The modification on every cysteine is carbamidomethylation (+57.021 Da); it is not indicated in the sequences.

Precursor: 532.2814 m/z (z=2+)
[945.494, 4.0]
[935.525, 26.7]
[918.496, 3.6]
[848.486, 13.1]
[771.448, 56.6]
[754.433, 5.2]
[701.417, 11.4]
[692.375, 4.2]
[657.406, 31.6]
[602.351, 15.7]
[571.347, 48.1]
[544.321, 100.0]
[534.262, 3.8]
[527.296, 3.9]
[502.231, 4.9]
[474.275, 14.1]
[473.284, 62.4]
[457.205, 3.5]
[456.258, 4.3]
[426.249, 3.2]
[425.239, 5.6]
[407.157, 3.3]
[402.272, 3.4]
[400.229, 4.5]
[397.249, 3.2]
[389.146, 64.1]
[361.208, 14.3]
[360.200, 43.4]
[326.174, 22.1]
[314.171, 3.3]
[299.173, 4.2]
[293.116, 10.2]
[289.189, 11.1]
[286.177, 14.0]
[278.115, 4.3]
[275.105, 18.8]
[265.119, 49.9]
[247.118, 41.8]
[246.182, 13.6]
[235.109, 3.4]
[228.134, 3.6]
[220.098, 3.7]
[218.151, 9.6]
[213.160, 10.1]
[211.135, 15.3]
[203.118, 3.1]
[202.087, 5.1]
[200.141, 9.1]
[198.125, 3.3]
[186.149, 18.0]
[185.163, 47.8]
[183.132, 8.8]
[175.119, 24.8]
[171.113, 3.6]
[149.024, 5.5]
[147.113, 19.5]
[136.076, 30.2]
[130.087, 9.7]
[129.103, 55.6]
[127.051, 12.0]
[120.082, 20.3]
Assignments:
  544.32 y5
  389.15 b3-H2O
  473.28 y4
  771.45 y7
  265.12 a2
  360.20 y3
  657.41 y6
  136.08 imm Y
  175.12 y1
  275.11 b2-H2O
  293.12 b2
  200.14 NL-CO internal
  502.23 b4-H2O
  278.12 YN internal
  456.26 y4-NH3
  299.17 NLA internal
  527.30 y5-NH3
  171.11 LG internal
  228.13 NL internal
  407.16 b3
Candidates: {"EYNLALGQR": "99%"}
Formula: C46H74N14O15; Monoisotopic mass: 1062.5458 Da; Precursor mass error: +2.3 ppm; Protein's organism: Brucella abortus; Order not fixed by the main ion series: E1-Y2, G7-Q8
Likely also present: KSFVAELAAK (2+), giving y1 147.11, y2 218.15, y3 289.19, y4 402.27, y6 602.35, y7 701.42, y8 848.49, y9 935.53

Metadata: The sample was prepared from Brucella abortus. Sample details: strain: 104-M; material: cells. Peptides were produced with trypsin as the protease. Analysis was carried out on Q Exactive.